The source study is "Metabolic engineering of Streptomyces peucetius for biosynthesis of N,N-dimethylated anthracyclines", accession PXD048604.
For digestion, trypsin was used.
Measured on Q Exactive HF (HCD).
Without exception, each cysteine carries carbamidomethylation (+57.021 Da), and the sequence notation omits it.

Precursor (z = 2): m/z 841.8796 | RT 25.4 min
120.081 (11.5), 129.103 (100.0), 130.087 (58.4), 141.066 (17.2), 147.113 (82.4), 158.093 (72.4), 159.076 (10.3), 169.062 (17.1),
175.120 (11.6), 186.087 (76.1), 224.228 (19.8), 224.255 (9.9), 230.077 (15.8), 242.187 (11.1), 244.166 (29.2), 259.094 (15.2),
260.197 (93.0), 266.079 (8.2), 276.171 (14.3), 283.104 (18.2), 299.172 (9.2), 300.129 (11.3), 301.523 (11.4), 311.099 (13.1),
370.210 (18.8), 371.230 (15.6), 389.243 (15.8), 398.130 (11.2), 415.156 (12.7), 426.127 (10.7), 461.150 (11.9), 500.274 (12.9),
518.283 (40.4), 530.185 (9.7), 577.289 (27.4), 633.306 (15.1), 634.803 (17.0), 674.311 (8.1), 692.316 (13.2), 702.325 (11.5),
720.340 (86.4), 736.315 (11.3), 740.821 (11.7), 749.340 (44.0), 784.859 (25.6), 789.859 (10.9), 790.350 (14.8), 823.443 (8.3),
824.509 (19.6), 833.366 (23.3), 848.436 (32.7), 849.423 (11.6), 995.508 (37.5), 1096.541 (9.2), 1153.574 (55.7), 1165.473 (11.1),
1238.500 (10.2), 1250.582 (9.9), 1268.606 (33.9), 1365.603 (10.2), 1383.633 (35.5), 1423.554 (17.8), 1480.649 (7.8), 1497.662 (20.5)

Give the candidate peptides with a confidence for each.
NANDDGTFKSDEELK
Estimated confidence: confident
Close rivals: none close

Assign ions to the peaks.
y1 at 147.11 | y2 at 260.20 | y3 at 389.24 | y4 at 518.28 | y5 at 633.31 | y6 at 720.34 | y7 at 848.44 | y8 at 995.51 | y9 at 1096.54 | y10 at 1153.57 | y10++ at 577.29 | y11 at 1268.61 | y11++ at 634.80 | y12 at 1383.63 | y12++ at 692.32 | y13 at 1497.66 | y13++ at 749.34 | y14++ at 784.86 | b2 at 186.09 | b3 at 300.13 | b4 at 415.16 | b5 at 530.19 | b11 at 1165.47 | b13 at 1423.55 | y1-H2O at 129.10 | y1-NH3 at 130.09 | y2-H2O at 242.19 | y3-H2O at 371.23 | y4-H2O at 500.27 | y6-H2O at 702.33 | y11-H2O at 1250.58 | y12-H2O at 1365.60 | y13-NH3 at 1480.65 | y13-NH3++ at 740.82 | b2-NH3 at 169.06 | b3-NH3 at 283.10 | b4-NH3 at 398.13 | a2 at 158.09 | precursor-NH3++ at 833.37 | internal-GT-H2O at 141.07 | internal-GT at 159.08 | internal-ND at 230.08 | internal-EE at 259.09 | internal-FK at 276.17 | internal-SDEE at 461.15 | immonium F at 120.08

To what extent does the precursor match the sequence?
The error is +0.9 ppm, given a calculated m/z of 841.8788.